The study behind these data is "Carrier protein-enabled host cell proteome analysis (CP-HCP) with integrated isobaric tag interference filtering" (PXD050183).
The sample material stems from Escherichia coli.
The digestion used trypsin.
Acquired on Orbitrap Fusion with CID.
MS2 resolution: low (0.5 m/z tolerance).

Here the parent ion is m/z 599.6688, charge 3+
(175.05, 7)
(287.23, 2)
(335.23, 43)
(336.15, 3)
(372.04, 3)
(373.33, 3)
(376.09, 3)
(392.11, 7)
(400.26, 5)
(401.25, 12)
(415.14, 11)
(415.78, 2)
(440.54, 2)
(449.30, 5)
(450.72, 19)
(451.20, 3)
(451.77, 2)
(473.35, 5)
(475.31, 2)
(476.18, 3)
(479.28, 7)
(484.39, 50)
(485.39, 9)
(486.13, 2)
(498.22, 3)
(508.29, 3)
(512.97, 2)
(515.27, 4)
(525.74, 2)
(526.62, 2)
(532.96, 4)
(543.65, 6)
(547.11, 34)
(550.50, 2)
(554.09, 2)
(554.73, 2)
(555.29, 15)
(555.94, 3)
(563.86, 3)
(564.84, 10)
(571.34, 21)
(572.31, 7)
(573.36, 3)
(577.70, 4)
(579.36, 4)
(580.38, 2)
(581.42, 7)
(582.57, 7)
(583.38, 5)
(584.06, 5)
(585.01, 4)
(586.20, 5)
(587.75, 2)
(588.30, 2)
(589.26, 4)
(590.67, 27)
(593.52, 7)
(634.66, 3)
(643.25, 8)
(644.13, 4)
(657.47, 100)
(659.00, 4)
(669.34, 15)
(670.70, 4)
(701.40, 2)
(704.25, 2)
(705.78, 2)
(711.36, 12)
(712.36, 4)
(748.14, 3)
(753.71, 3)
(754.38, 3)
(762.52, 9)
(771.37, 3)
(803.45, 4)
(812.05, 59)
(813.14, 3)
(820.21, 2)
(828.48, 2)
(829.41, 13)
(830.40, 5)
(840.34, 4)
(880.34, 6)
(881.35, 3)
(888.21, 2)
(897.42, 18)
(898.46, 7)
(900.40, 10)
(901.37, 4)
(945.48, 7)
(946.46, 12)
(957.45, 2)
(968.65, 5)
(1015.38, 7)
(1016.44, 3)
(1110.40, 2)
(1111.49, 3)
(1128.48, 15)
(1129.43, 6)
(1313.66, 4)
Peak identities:
175.05,y1+
484.39,y4+
711.36,y6+
840.34,y7+
897.42,y8+
449.30,y8++
577.70,y10++
515.27,b3+
586.20,b4+
643.25,b5+
829.41,b6+
415.14,b6++
900.40,b7+
450.72,b7++
957.45,b8+
543.65,b9++
1313.66,b11+
657.47,b11++
705.78,b12++
762.52,b13++
812.05,b14++
579.36,y5-H2O+
485.39,y4+ isotope
580.38,y5-H2O+ isotope
644.13,b5+ isotope
712.36,y6+ isotope
830.40,b6+ isotope
898.46,y8+ isotope
901.37,b7+ isotope
Top candidate: [TMT6plex]-EGVAGWAGENLPLVR
Probability: 0.99
Elemental formula: C78[13C]4H130N21[15N]O23; Intensity explained: 48%; Cleavages seen: 11 of 14; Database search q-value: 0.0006; Taxon: Escherichia coli; Observed mass: 1795.985 Da; Order not shown by the fragments: E1-V3, N10-L11